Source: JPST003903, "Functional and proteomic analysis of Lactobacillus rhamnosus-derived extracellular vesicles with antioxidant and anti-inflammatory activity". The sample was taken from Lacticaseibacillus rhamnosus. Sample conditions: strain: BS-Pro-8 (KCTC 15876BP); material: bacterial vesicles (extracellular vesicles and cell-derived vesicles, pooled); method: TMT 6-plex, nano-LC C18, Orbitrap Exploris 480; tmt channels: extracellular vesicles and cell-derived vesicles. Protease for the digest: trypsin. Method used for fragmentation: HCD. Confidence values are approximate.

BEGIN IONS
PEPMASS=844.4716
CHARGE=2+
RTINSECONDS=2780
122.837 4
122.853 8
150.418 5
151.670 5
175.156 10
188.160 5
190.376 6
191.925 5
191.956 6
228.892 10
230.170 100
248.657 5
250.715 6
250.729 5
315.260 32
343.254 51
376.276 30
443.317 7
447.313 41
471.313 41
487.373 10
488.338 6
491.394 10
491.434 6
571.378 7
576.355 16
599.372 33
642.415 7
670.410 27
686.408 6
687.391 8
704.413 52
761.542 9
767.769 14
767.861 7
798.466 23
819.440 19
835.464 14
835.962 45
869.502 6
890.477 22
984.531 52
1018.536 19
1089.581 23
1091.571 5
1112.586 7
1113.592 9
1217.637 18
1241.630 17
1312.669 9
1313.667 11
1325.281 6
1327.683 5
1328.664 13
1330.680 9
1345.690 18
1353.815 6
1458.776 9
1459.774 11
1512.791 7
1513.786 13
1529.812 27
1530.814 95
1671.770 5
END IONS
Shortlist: {"(+229.16)-IQQAQADQEAK(+229.16)": "99%"}
PTMs: a TMT 6/10/11-plex tag on the N-terminus and a TMT 6/10/11-plex tag on K11 | Precursor error: -1.2 ppm | Share of listed intensity explained: 70% | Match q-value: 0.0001 | Measured neutral mass: 1686.929 Da | Stretches of unproven order: none
Fragment assignments:
cleaved tag 230.170
b7 984.531
y4 704.413
b1 343.254
parent-NH3++ 835.962
b2 471.313
y2 447.313
b3 599.372
a1 315.260
y1 376.276
b4 670.410
y8 1089.581
b5 798.466
y6 890.477
y5 819.440
y7 1018.536
y10 1345.690
y9 1217.637
b9 1241.630
y3 576.355
parent-H2O++ 835.464
y10-NH3 1328.664
b10 iso1 1313.667
b10 1312.669
b8 iso1 1113.592
y4-NH3 687.391
a4 642.415
a3 571.378
a2 443.317
b8 1112.586
b6 869.502
y4-H2O 686.408
y10-H2O 1327.683